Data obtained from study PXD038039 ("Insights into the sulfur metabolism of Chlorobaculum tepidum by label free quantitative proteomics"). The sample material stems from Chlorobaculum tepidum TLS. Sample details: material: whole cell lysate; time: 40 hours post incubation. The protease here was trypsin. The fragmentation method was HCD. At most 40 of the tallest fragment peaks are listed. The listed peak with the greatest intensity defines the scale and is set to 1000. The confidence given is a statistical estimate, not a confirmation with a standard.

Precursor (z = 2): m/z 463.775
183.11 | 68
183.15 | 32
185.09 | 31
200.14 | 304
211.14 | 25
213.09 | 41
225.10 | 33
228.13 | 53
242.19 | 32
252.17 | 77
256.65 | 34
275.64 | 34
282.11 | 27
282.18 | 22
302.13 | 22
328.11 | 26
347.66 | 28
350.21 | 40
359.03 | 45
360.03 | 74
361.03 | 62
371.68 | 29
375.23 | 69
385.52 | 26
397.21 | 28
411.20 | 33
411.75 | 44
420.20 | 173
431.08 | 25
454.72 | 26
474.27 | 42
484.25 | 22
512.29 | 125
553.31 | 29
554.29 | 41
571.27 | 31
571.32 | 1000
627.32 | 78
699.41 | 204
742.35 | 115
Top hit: NLKPLADR (90%)
Molecular formula: C40H71N13O12; Calculated mass: 925.5345 Da; Bonds covered: 3 of 7; Protein: Co-chaperonin GroES (groES, Q8KF03); Protein positions: 2-9; Taxon: Chlorobaculum tepidum; Precursor neutral mass: 925.535 Da; Residues the ladder does not order: N1-L2, L5-R8
Peak assignments: 571.32 [y5], 200.14 [a2], 699.41 [y6], 228.13 [b2], 474.27 [y4], 554.29 [y5-NH3], 350.21 [y6 2+], 183.15 [int PL-CO], 242.19 [int LK], 553.31 [y5-H2O], 397.21 [int PLAD], 211.14 [int PL], 282.18 [int PLA]